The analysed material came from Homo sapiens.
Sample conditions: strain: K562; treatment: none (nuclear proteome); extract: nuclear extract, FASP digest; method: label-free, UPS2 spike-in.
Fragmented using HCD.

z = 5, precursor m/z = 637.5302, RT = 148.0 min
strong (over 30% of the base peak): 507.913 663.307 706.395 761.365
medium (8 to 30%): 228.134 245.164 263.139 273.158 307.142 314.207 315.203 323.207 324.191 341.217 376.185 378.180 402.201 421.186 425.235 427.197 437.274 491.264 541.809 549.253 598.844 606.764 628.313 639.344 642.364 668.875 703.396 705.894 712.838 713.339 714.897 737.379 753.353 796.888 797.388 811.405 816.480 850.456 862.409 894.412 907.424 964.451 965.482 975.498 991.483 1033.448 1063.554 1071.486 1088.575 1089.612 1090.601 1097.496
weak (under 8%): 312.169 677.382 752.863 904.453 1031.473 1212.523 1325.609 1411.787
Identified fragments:
b2: 228.13
y2: 307.14
b3-H2O: 323.21
b3-NH3: 324.19
b3: 341.22
y3: 378.18
int(PVLD): 425.24
b4-NH3: 437.27
y4: 491.26
y13+++: 507.91
b10-H2O++: 541.81
y9++: 549.25
b11-NH3++: 598.84
y10++: 606.76
b12-NH3++: 642.36
y11++: 663.31
b13-H2O++: 677.38
b14-H2O++: 705.89
b14-H2O++ M+1: 706.40
y12++: 712.84
y12++ M+1: 713.34
b14++: 714.90
y13++: 761.37
y14++: 796.89
y14++ M+1: 797.39
y9: 1097.50
y10: 1212.52
y11: 1325.61
Ranking:
* QVIILNHPGQISAGYAPVLDC[+57.0215]HTAHIAC[+57.0215]K (90%)
Modified residues: carbamidomethylation on C21 and carbamidomethylation on C28 | Elemental formula: C140H223N41O40S2 | Calculated monoisotopic mass: 3182.6117 Da | Precursor error: +0.9 ppm | From protein: Elongation factor 1-alpha 1 (EEF1A1, P68104)